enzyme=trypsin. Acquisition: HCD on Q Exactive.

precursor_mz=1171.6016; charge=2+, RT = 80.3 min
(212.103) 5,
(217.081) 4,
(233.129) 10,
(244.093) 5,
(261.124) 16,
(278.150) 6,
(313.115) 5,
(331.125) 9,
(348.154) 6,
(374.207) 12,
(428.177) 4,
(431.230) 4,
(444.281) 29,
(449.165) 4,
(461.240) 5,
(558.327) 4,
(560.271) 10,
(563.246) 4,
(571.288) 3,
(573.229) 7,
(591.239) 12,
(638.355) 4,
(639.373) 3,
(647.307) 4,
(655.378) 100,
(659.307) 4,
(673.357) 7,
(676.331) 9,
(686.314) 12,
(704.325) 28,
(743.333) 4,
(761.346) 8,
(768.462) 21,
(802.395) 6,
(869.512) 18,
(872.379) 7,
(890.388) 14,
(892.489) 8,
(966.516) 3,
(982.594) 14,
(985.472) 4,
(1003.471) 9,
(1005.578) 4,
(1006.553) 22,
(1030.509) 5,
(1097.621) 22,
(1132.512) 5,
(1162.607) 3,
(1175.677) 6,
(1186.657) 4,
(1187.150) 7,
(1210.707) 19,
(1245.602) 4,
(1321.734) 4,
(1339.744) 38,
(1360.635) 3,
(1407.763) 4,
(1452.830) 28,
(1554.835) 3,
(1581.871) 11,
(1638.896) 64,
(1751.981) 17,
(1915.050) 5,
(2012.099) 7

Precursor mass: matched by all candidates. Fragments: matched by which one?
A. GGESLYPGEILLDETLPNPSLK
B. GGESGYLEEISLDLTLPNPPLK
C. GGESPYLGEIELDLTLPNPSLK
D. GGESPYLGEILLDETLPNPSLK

The answer is GGESPYLGEIELDLTLPNPSLK, option C. For the b and y ions, the match counts are 17 for A, 4 for B, 27 for C and 21 for D.

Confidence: fairly confident
What each peak is: 444.281 y(4); 558.327 y(5); 655.378 y(6); 768.462 y(7); 869.512 y(8); 982.594 y(9); 1097.621 y(10); 1210.707 y(11); 1339.744 y(12); 1452.830 y(13); 1581.871 y(14); 1638.896 y(15); 1751.981 y(16); 1915.050 y(17); 2012.099 y(18); 1006.553 y(18)^2+; 244.093 b(3); 331.125 b(4); 428.177 b(5); 591.239 b(6); 704.325 b(7); 761.346 b(8); 890.388 b(9); 1003.471 b(10); 1132.512 b(11); 1245.602 b(12); 1360.635 b(13); 638.355 y(6)-NH3; 1321.734 y(12)-H2O; 313.115 b(4)-H2O; 573.229 b(6)-H2O; 686.314 b(7)-H2O; 743.333 b(8)-H2O; 872.379 b(9)-H2O; 985.472 b(10)-H2O; 563.246 a(6); 676.331 a(7); 1162.607 prec-H2O^2+; 212.103 internal-PN; 217.081 internal-ES; 233.129 internal-PY-CO; 261.124 internal-PY; 348.154 internal-SPY; 374.207 internal-PYL; 431.230 internal-PYLG; 461.240 internal-SPYL; 560.271 internal-PYLGE; 673.357 internal-PYLGEI